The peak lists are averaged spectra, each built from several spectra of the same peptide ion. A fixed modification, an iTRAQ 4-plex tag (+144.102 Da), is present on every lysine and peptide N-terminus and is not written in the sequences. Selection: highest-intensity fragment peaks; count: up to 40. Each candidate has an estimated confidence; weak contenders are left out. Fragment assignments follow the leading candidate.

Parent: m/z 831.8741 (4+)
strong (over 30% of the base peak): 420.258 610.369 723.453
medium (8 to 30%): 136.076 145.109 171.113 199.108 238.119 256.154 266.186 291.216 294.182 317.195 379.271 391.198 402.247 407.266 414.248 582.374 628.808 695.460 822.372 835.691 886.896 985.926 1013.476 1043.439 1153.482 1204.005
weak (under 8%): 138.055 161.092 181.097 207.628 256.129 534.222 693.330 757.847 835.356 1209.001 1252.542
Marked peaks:
291.22 → y1 +K
420.26 → y2 +E
1013.48 → y7
628.81 → y9(2+) +SR
693.33 → y10(2+) +E
757.85 → y11(2+) +E
822.37 → y12(2+) +E
886.90 → y13(2+) +E
317.20 → b2 +TA
414.25 → b3 +P
610.37 → b5 +PV
723.45 → b6 +L
402.25 → y2-18
985.93 → y15-98(2+)
1043.44 → y16-98(2+)
1153.48 → y18-98(2+)
1204.01 → y19-98(2+)
1252.54 → y20-98(2+)
582.37 → a5
695.46 → a6
171.11 → int PT-28
181.10 → int PT-18
199.11 → int PT
238.12 → int PTG-18
256.13 → int PTG
294.18 → int PPV
407.27 → int PPVL
534.22 → int PTGYD
136.08 → Y immonium
145.11 → cleaved tag
Peptide call: TAPPVLPTGYDS[+79.9663]EEEEESRPMSYDEK
How sure: confident
Could also be: none
Modifications: phosphorylation on S12
Theoretical neutral mass: 3323.4672 Da
Intensity explained: 87%
Bonds covered: 12 of 25
Protein match: Bromodomain-containing protein 2 (Brd2, Q7JJ13)
Species: Mus musculus

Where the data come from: Species of origin: Mus musculus. Peptides were fragmented with HCD.